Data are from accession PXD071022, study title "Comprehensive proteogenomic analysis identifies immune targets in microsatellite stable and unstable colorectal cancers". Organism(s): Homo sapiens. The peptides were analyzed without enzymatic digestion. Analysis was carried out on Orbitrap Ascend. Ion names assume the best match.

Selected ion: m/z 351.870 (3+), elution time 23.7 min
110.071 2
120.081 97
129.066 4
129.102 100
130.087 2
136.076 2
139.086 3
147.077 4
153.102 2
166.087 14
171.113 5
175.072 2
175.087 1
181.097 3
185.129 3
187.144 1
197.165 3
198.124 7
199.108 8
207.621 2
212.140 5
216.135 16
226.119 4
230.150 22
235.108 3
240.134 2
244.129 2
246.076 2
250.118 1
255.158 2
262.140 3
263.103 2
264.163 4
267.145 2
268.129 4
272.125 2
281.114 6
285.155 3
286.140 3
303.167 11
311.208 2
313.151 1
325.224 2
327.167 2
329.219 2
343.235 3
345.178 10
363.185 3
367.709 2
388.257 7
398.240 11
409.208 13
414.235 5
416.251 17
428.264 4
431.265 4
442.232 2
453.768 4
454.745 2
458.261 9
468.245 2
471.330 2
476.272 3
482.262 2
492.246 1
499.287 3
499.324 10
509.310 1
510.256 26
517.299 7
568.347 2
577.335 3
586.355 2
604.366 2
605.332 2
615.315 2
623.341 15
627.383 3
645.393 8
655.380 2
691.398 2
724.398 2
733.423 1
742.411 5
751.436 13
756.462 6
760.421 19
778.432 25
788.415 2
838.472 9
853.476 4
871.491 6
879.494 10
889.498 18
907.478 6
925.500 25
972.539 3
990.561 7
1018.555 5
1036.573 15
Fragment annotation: {"120.081": "imm F", "147.077": "SS-CO internal", "166.087": "y1", "175.072": "SS internal", "198.124": "b2-H2O", "199.108": "b2-NH3", "207.621": "b4-NH3++", "212.140": "TK-H2O internal", "216.135": "b2", "230.150": "TK internal", "244.129": "KD internal", "263.103": "y2-H2O", "264.163": "b5-NH3++", "281.114": "y2", "285.155": "b3-H2O", "286.140": "b3-NH3", "303.167": "b3", "311.208": "SKL-H2O internal", "325.224": "KLT-H2O internal", "327.167": "TKD-H2O internal", "329.219": "SKL internal", "343.235": "KLT internal", "345.178": "TKD internal", "367.709": "y6-NH3++", "409.208": "y3", "414.235": "b4-NH3", "416.251": "SSKL internal", "431.265": "b4", "454.745": "y8-NH3++", "458.261": "LTKD internal", "471.330": "KLTK internal", "492.246": "y4-H2O", "510.256": "y4", "605.332": "y5-H2O", "623.341": "y5", "627.383": "b6-H2O", "645.393": "b6", "733.423": "y6-H2O", "751.436": "y6", "756.462": "b7-NH3", "838.472": "y7", "871.491": "b8-NH3", "925.500": "y8"}
Candidate: KSSKLTKDF (almost certain)
Mods: none; Formula: C47H80N12O15; Calculated monoisotopic mass: 1052.5866 Da; Matched intensity: 53%; Bond coverage: 8 of 8; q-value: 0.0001; From protein: Myosin-9 (MYH9, P35579); Residues: 1295-1303; Species: Homo sapiens; Precursor neutral mass: 1052.588 Da; Order taken from the database: none